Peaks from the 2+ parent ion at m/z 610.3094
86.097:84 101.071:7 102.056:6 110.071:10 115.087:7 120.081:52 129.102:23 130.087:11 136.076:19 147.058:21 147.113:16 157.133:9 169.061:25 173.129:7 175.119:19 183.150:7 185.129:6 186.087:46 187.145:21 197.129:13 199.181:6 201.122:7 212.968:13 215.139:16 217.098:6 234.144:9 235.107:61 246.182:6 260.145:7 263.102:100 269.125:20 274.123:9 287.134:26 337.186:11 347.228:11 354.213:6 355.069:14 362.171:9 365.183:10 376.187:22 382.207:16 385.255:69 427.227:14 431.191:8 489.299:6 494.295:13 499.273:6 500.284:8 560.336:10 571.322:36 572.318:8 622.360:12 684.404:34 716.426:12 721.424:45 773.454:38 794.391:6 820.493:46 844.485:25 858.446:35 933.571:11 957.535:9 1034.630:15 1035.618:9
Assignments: {"86.097": "Imm-L/I", "120.081": "Imm-F", "157.133": "int(IA-CO)", "175.119": "y1", "185.129": "int(IA)", "235.107": "a2", "263.102": "b2", "274.123": "int(VC(+71.04))", "362.171": "b3", "385.255": "y3", "500.284": "y4", "571.322": "y5", "684.404": "y6", "858.446": "y7"}
ID: FDVC(+71.04)IADPLR 99%
Molecular formula: C54H86N14O16S
Calculated mass: 1218.6067 Da
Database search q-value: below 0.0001
Protein match: UDP-glucuronosyltransferase (MGC152010, A0A3Q1NB06)
Neutral mass: 1218.604 Da
Likely also present: GQTLVVQFTVK (2+), giving y1 147.113, b2 186.087, y2 246.182, b3 287.134, y3 347.228, y4 494.295, y5 622.360, y6 721.424, y7 820.493, y8 933.571, y9 1034.630

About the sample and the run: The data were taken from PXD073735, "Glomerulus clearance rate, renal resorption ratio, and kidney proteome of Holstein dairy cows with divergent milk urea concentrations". Sample organism: Bos taurus. Recorded for this sample: strain: German Holstein; material: kidney cortex and medulla; medium: total mixed ration, 15% crude protein. The digesting enzyme was trypsin. Instrument of acquisition: Q Exactive HF.